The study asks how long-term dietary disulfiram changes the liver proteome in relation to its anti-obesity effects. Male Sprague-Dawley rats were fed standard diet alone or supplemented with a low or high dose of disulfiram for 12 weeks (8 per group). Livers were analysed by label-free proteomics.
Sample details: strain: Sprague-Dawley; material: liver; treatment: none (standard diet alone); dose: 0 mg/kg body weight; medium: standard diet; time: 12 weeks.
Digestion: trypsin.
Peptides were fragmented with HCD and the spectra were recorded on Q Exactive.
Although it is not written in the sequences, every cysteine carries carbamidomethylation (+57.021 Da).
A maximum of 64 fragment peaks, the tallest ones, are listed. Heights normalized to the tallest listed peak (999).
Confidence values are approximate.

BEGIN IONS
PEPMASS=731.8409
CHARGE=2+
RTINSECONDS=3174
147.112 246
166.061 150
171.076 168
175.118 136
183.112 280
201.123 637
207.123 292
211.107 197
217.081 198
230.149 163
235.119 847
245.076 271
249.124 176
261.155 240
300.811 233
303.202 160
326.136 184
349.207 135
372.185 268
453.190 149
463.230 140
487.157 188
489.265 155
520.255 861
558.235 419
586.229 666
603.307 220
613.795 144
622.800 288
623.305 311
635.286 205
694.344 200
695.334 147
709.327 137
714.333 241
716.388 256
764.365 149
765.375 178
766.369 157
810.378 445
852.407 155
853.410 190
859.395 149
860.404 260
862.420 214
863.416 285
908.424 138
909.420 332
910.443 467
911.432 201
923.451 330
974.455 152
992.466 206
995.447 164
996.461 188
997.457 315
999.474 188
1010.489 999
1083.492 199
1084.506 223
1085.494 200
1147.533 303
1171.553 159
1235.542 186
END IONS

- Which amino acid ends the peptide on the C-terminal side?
  It is arginine (R).

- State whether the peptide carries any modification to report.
  None.

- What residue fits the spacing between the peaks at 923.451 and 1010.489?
  Taking the difference yields 87.038, in agreement with serine (S), residue mass 87.032.

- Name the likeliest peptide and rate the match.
  MSPHSLTCVTSSR - 0.99

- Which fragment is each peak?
  1010.489 [y9]; 810.378 [y7]; 923.451 [y8]; 623.305 [y11²⁺ 13C]; 1147.533 [y10]; 622.800 [y11²⁺]; 992.466 [y9-H2O]; 635.286 [b6-H2O]; 995.447 [b9-H2O]; 453.190 [b4]; 613.795 [y11-H2O²⁺]; 709.327 [y6]; 175.118 [y1]

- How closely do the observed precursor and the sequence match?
  Calculated m/z 731.8425 implies an error of -2.2 ppm.

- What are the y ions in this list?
  y1, y6, y7, y8, y9, y10 and y11.

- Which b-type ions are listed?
  b4.

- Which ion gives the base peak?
  The peak at m/z 1010.489 is y9: the last 9 residues (SLTCVTSSR), charge 1+.